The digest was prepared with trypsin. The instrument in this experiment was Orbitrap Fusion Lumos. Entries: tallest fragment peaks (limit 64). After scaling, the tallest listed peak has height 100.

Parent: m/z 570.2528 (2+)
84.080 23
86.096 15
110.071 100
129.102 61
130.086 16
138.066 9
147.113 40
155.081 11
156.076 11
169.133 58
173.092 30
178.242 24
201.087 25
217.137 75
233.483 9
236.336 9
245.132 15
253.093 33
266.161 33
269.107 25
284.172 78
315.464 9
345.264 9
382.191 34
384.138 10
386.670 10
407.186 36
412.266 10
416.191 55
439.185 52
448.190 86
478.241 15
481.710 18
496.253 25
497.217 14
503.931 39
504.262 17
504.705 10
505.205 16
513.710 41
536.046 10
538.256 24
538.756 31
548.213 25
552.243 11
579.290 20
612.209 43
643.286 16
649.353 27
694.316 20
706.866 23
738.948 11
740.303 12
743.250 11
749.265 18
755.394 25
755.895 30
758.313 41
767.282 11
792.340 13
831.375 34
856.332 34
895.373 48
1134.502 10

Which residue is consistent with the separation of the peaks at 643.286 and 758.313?
The match is aspartate (D): gap 115.027, residue mass 115.027.

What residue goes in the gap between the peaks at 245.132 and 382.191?
For a gap of 137.059, the match is histidine (H), with residue mass 137.059.

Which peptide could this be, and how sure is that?
IMHDM[+15.9949]PDHK (prob. 99%)

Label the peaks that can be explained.
  110.07 immonium H
  448.19 y(7)++
  284.17 y(2)
  217.14 a(2)
  129.10 y(1)-H2O
  416.19 y(7)-CH4SO++
  439.19 y(7)-H2O++
  895.37 y(7)
  513.71 y(8)++
  758.31 y(6)
  147.11 y(1)
  856.33 b(7)
  831.38 y(7)-CH4SO
  382.19 b(3)
  253.09 internal-HD
  266.16 y(2)-H2O
  538.76 p-CH4SO++ iso1
  496.25 y(4)
  269.11 internal-MH
  538.26 p-CH4SO++
  84.08 immonium K-NH3
  579.29 y(5)-CH4SO
  694.32 y(6)-CH4SO
  481.71 y(8)-CH4SO++
  130.09 y(1)-NH3
  643.29 y(5)
  478.24 y(4)-H2O
  86.10 immonium L/I
  245.13 b(2)
  497.22 b(4)
  792.34 b(7)-CH4SO
  740.30 y(6)-H2O
  504.71 y(8)-H2O++

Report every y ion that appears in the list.
y1, y2, y4, y5, y6, y7 and y8.